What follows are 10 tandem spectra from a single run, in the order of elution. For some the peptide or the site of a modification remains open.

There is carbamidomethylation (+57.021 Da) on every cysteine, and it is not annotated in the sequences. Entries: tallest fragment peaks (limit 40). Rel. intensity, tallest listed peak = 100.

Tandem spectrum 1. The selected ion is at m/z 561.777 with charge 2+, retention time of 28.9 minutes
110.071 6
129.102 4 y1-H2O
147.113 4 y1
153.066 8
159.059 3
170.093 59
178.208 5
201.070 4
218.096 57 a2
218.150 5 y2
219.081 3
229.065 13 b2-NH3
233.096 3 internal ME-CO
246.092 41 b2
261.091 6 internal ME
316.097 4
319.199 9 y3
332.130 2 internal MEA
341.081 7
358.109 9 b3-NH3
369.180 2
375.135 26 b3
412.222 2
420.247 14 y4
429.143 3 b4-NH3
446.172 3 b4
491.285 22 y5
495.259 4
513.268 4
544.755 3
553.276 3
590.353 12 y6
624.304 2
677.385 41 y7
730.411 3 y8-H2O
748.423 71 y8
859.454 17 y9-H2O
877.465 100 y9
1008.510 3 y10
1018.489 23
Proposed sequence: NMEASVATTAK (very high, 99%)
Calculated mass: 1121.5387 Da

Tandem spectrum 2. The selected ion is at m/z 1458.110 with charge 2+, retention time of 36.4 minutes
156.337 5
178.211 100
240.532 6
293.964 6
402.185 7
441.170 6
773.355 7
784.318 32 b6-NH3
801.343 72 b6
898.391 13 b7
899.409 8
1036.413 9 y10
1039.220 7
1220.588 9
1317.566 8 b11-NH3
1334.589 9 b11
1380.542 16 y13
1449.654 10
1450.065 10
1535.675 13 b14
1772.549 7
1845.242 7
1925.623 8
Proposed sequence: QRQCNNPPPQNGGSPCSGPASETLDCS (low, 60%)

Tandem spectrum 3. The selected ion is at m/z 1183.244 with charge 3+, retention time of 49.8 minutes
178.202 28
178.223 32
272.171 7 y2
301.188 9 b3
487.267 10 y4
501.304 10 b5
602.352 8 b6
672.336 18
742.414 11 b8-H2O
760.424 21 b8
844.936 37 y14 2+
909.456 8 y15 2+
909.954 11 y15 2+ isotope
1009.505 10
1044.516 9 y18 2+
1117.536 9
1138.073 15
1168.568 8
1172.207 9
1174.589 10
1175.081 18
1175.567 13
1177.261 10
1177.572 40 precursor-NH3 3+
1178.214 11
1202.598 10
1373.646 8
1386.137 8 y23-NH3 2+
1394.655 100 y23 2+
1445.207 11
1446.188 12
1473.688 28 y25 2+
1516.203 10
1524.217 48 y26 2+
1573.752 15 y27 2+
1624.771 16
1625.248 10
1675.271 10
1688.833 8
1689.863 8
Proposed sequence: KATTVTGTPCQEWAAQEPHSHRIFTPETNPR (high, 90%)
Calculated mass: 3546.7062 Da

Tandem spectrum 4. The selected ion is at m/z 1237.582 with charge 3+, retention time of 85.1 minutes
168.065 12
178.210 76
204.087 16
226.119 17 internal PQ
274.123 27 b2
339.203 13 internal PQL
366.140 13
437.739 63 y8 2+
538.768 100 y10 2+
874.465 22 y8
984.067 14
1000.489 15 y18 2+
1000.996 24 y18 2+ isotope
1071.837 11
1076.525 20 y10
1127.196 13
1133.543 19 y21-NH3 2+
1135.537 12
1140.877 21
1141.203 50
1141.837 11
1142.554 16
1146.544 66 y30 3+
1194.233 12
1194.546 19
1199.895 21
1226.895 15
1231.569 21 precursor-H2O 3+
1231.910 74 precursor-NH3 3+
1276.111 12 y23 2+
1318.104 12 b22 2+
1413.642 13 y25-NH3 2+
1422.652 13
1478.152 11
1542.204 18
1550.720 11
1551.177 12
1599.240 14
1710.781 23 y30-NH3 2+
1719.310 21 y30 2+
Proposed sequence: ICPQLQQYEMHGPEGLRVGYYDSDVMGRGQAR (low, 60%)

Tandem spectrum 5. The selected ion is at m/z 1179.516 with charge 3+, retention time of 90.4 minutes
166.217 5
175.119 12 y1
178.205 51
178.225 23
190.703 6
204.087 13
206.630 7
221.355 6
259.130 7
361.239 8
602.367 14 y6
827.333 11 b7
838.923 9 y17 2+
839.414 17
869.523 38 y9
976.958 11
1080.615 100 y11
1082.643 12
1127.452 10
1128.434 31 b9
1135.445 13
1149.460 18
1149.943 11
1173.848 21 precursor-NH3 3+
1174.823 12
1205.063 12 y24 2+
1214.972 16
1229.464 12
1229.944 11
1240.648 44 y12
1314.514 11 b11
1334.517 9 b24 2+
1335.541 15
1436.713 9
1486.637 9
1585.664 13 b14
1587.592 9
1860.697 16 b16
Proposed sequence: [-17.0265]-QCRPNGMWDGETAVCDNGAGHCPNPGISLGAVR (high, 90%)
Calculated mass: 3535.5238 Da

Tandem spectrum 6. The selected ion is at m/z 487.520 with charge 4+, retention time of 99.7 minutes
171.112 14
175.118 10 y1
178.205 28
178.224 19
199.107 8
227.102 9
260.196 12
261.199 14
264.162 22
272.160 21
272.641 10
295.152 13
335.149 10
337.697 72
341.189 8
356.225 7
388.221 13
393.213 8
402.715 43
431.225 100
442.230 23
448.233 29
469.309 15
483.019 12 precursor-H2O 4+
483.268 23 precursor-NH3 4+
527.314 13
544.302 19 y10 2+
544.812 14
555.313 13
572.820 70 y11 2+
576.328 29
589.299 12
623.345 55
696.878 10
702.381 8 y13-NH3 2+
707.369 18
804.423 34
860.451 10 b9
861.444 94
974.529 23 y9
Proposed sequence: SLPSAALYGIPEISSTGKR (low, 60%)

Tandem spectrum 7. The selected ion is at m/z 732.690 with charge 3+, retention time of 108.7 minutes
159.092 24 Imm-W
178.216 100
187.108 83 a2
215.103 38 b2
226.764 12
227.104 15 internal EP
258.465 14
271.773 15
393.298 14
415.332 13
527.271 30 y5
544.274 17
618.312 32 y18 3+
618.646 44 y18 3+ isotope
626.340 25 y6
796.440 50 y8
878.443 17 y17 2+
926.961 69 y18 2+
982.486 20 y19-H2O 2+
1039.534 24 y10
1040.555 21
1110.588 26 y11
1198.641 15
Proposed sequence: DVEPGTLCDVAGWGIVSHAGR (high, 90%)
Calculated mass: 2195.0430 Da

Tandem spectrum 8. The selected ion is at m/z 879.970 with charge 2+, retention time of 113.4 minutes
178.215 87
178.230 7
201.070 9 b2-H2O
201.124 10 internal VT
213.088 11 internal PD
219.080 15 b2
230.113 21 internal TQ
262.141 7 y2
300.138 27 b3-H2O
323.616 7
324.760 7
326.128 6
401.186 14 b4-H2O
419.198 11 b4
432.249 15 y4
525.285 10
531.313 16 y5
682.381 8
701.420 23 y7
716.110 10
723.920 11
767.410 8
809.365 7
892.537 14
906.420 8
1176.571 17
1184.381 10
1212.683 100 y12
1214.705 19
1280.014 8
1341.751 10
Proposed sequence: MSVTQPDSIVGIVAVDK (high, 90%)
Calculated mass: 1757.9233 Da

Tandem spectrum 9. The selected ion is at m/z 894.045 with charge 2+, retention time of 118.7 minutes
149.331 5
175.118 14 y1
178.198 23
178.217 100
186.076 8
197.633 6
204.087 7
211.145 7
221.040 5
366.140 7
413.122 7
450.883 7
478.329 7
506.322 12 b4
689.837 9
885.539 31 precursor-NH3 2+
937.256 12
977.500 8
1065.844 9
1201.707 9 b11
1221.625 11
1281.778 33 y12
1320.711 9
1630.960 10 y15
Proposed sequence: RHLVPGAPFLLQALVR (high, 90%)
Calculated mass: 1786.0730 Da

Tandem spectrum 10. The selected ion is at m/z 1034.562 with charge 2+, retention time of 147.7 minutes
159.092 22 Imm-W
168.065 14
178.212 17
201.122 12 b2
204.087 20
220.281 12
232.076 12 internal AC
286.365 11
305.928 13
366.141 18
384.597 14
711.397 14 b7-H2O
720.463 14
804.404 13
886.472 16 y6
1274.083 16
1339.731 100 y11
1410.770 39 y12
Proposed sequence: VTLACLAPLSGVHFQLWR (low, 60%)

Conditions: Sampled organism(s): Macaca mulatta. Aged female rhesus monkeys received a cortical injury to the hand area of primary motor cortex and were given intravenous vehicle (PBS) or mesenchymal stromal cell-derived extracellular vesicles; brain tissue, CSF and plasma proteomes were profiled over time. These runs are depleted plasma collected 14 days after injury, before the second infusion, from six monkeys. High Select depletion of abundant plasma proteins, detergent-cocktail extraction, precipitation and on-pellet trypsin digestion (SEPOD); nano-LC on 65 cm CSH C18 column, 180 min gradient, Orbitrap Fusion Lumos DDA, 240k MS1, HCD MS2 in Orbitrap. Recorded for this sample: material: depleted plasma; health: cortical injury of primary motor cortex; time: 14 days after injury (before second infusion). Digestion protease: trypsin. The fragmentation method was HCD, and the measurements were made on Orbitrap Fusion Lumos.